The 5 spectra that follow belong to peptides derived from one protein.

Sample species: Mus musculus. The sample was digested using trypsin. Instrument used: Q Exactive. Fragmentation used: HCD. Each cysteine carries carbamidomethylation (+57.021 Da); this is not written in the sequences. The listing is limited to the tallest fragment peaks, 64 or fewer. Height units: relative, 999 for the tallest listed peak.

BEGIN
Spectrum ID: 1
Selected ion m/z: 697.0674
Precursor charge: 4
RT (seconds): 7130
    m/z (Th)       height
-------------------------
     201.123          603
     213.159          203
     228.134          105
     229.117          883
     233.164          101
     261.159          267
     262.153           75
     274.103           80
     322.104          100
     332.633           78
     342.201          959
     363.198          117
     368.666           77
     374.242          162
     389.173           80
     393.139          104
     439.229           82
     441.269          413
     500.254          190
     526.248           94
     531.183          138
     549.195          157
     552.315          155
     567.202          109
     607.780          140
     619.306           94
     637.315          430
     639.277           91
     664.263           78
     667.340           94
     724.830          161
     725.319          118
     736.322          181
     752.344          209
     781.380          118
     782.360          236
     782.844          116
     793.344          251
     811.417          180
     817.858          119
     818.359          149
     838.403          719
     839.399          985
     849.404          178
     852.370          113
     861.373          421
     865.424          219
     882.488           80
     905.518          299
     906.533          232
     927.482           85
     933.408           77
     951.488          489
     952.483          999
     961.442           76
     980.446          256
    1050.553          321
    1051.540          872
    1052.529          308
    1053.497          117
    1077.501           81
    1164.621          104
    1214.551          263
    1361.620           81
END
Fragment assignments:
mz,ion
262.153,y2 +SR
363.198,y3 +T
500.254,y4 +H
637.315,y5 +H
752.344,y6 +D
865.424,y7 +I
980.446,y8 +D
526.248,y9++ +A
1214.551,y10 +Y
607.780,y10++
1361.620,y11 +F
724.830,y12++ +S
782.360,y13++ +D
817.858,y14++ +A
861.373,y15++ +S
961.442,y17++ +SI
322.104,b3 +SSM[Oxidation]
393.139,b4 +A
567.202,b6 +SS
664.263,b7 +P
619.306,y5-H2O
852.370,y15-H2O++
549.195,b6-H2O
933.408,b10-H2O
274.103,internal-SAD
818.359,y14++ isotope
Candidates:
1) SSM[Oxidation]ASSPISSISADSFYADIDHHTSR	99%
Probably mixed in: DIIVIGNDITYR (2+, m/z 696.38): b2 229.117, b3 342.201, y3 439.229, b4 441.269, y4 552.315, y5 667.340, y6 781.380, y7 838.403, y8 951.488, y9 1050.553

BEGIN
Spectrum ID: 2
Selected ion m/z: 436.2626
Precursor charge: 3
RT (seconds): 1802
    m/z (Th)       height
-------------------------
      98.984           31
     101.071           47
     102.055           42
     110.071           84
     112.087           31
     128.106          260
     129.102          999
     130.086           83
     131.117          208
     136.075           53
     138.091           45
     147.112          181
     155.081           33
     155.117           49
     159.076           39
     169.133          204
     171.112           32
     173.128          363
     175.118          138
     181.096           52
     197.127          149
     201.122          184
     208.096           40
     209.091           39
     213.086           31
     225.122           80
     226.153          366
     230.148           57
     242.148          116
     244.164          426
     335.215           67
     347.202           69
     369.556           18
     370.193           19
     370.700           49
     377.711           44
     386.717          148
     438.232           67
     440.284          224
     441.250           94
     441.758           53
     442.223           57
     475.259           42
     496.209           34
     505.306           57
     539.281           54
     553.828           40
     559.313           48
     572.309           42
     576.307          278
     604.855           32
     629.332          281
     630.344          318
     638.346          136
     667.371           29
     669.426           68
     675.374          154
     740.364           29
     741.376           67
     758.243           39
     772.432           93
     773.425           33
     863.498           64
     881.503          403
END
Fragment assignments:
mz,ion
147.112,y1 +K
244.164,y2 +P
440.284,y4 +PV
669.426,y6 +TK
335.215,y6++
881.503,y8 +PD
505.306,y9++ +K
553.828,y10++ +P
369.556,y10+++
201.122,b2 +VT
638.346,b6
129.102,y1-H2O
130.086,y1-NH3
226.153,y2-H2O
863.498,y8-H2O
173.128,a2
438.232,internal-PKPD
442.223,internal-KPDT
539.281,internal-PKPDT
667.371,internal-PKPDTK
Candidates:
1) VTPKPDTKPVPK	99%

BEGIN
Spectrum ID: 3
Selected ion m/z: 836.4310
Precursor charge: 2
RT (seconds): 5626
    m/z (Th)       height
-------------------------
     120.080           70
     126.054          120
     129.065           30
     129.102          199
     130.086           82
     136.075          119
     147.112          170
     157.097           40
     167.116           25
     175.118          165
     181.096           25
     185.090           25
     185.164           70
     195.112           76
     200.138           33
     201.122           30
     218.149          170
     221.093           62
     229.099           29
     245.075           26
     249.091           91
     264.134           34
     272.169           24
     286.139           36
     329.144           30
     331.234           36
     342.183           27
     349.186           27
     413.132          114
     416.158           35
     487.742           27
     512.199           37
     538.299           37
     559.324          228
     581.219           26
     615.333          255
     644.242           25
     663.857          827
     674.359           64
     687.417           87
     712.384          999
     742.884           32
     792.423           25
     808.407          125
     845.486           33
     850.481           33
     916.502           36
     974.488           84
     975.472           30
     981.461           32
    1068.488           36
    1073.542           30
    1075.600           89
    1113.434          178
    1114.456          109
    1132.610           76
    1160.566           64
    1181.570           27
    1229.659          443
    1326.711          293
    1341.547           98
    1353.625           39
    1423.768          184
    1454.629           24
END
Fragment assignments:
mz,ion
175.118,y1 +R
687.417,y7
850.481,y8 +Y
1075.600,y10 +PQ
538.299,y10++
1132.610,y11 +G
1229.659,y12 +P
615.333,y12++
1326.711,y13 +P
663.857,y13++
1423.768,y14 +P
712.384,y14++
249.091,b2 +M[Oxidation]T
185.090,b2-CH4SO
221.093,a2
129.102,internal-GV-CO
157.097,internal-GV
167.116,internal-PP-CO
195.112,internal-PP
349.186,internal-PPPG
136.075,imm(Y)
Candidates:
1) M[Oxidation]TPPPGPQYGVGSVLR	99%

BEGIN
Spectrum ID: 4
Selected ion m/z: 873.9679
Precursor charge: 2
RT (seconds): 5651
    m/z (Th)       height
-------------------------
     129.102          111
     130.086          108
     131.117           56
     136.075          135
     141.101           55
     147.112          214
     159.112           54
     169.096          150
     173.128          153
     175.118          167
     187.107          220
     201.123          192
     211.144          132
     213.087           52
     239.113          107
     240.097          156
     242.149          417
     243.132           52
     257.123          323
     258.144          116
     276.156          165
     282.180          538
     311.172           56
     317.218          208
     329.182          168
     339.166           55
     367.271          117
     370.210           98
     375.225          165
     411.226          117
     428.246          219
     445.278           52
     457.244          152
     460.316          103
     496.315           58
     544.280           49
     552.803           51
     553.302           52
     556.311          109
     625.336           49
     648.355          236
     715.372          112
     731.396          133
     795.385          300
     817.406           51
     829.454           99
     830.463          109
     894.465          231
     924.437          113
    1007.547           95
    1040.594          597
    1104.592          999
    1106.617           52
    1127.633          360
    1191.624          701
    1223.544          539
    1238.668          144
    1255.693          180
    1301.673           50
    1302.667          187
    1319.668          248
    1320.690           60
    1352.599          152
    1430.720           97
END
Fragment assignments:
mz,ion
147.112,y1 +K
276.156,y2 +E
375.225,y3 +V
648.355,y6 +SSV
795.385,y7 +M[Oxidation]
894.465,y8 +V
1007.547,y9 +L
1104.592,y10 +P
552.803,y10++
1191.624,y11 +S
1319.668,y12 +Q
187.107,b2 +VS
428.246,b4 +LQ
556.311,b5 +Q
129.102,y1-H2O
130.086,y1-NH3
258.144,y2-H2O
731.396,y7-CH4SO
830.463,y8-CH4SO
1040.594,y10-CH4SO
544.280,y10-NH3++
1127.633,y11-CH4SO
1255.693,y12-CH4SO
1301.673,y12-H2O
1302.667,y12-NH3
1430.720,y13-NH3
715.372,y13-H2O++
169.096,b2-H2O
282.180,b3-H2O
411.226,b4-NH3
625.336,b6-H2O
159.112,a2
173.128,internal-SL-CO
201.123,internal-SL
211.144,internal-PL
242.149,internal-LQ
257.123,internal-QQ
311.172,internal-SLQ-H2O
329.182,internal-SLQ
370.210,internal-LQQ
457.244,internal-PLVM[Oxidation]
553.302,y10++ isotope
Candidates:
1) VSLQQSPLVM[Oxidation]SSVVEK	99%

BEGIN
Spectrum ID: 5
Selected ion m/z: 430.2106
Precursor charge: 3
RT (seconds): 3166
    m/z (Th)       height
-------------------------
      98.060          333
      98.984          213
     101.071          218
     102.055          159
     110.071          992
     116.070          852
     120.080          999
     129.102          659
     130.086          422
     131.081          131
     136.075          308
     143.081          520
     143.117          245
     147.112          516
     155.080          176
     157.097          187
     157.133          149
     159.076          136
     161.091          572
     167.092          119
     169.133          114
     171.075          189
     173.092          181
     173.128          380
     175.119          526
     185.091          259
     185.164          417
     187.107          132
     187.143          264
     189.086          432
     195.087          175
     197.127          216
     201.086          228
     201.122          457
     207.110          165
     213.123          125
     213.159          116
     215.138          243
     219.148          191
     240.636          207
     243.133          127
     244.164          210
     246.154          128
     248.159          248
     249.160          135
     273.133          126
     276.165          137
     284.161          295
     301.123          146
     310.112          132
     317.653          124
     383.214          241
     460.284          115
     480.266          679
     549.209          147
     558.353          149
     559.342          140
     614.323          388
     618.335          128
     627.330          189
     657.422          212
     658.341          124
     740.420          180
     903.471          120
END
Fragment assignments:
mz,ion
175.119,y1 +R
246.154,y2 +A
383.214,y3 +H
480.266,y4 +P
240.636,y4++
627.330,y5 +F
740.420,y6 +I
903.471,y7 +Y
549.209,b4
185.091,b2-CH4SO
110.071,imm(H)
120.080,imm(F)
136.075,imm(Y)
Candidates:
1) TM[Oxidation]HYIFPHAR	90%

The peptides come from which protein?
Protein piccolo (Pclo, Q9QYX7).